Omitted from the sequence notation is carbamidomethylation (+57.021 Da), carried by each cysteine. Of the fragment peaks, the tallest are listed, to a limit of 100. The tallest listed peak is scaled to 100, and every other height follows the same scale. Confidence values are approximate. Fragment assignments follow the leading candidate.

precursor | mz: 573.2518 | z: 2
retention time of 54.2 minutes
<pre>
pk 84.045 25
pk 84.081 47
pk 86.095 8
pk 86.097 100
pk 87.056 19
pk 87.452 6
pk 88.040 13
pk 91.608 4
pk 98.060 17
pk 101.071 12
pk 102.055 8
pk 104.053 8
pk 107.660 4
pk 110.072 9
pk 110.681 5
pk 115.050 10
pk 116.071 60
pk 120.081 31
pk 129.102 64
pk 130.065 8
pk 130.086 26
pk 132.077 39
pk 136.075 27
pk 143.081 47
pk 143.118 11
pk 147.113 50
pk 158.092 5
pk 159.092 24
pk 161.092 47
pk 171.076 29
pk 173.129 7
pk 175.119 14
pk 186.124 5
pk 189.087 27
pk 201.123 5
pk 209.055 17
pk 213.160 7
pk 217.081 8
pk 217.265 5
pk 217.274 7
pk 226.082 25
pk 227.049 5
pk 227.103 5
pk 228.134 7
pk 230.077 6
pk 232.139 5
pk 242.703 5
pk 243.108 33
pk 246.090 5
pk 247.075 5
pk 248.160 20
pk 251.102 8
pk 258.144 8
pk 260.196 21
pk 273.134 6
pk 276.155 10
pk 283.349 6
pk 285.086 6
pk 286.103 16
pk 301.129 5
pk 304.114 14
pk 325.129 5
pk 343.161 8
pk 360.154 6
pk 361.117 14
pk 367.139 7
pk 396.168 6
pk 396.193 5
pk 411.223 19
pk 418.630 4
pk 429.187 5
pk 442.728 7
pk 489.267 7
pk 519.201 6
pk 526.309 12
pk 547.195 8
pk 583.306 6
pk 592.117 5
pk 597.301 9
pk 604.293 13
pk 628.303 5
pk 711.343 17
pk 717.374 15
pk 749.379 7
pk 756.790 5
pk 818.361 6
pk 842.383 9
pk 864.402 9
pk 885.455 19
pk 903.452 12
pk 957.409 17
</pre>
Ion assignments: 147.113 (y1 +K) | 248.160 (y2 +T) | 411.223 (y3 +Y) | 597.301 (y4 +W) | 711.343 (y5 +N) | 842.383 (y6 +M) | 957.409 (y7 +D) | 189.087 (b2 +ST) | 304.114 (b3 +D) | 129.102 (y1-H2O) | 130.086 (y1-NH3) | 171.076 (b2-H2O) | 286.103 (b3-H2O) | 161.092 (a2) | 361.117 (internal-DMN) | 547.195 (internal-DMNW) | 84.081 (imm(K-NH3)) | 87.056 (imm(N)) | 88.040 (imm(D)) | 104.053 (imm(M)) | 136.075 (imm(Y)) | 159.092 (imm(W))
Possible identities:
#1 STDMNWYTK - confident, 99%
Modified residues: none | Formula: C50H72N12O17S | Monoisotopic mass: 1144.4859 Da | Precursor error: +2.7 ppm | Matched intensity: 39% | Bond coverage: 7 of 8 | From protein: Ubiquinone biosynthesis protein (coq9, A0A8C4GNW8) | Protein positions: 255-263 | Taxon: Dicentrarchus labrax
Likely co-fragmented peptide: NQWIDNVEK (2+), giving 243.108 (b2) | 276.155 (y2) | 429.187 (b3) | 489.267 (y4) | 604.293 (y5) | 717.374 (y6) | 903.452 (y7)

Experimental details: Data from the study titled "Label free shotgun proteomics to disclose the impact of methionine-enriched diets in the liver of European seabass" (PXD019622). Derived from Dicentrarchus labrax. Recorded for this sample: material: liver; time: 85 days of feeding. Cleavage enzyme: trypsin. Acquisition was done on Q Exactive.